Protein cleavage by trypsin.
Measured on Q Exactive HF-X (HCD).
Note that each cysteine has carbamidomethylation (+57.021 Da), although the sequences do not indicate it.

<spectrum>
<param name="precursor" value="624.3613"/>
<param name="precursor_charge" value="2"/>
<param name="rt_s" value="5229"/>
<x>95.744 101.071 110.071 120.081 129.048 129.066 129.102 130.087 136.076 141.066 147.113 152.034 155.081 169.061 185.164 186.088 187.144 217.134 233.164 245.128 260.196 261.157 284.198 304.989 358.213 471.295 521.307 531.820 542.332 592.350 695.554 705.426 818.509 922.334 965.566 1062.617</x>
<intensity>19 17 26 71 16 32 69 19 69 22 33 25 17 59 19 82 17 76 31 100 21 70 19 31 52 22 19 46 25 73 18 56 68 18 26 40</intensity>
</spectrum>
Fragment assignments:
245.128  int PF
186.088  b2
217.134  int PF-CO
592.350  y5
120.081  F immonium
261.157  y2
129.102  y1-H2O
818.509  y7
169.061  b2-NH3
705.426  y6
358.213  int PFL
531.820  y9++
1062.617  y9
147.113  y1
965.566  y8
542.332  int PFLIA
471.295  int PFLI
521.307  y4
130.087  y1-NH3
101.071  Q immonium
Possible identities:
  GQPFLIAFINK - near certain
Modified residues: none | Molecular formula: C61H94N14O14 | Calculated monoisotopic mass: 1246.7074 Da | Bonds covered: 8 of 10 | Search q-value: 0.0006 | Observed mass: 1246.708 Da | Order taken from the database: G1-Q2, F8-I9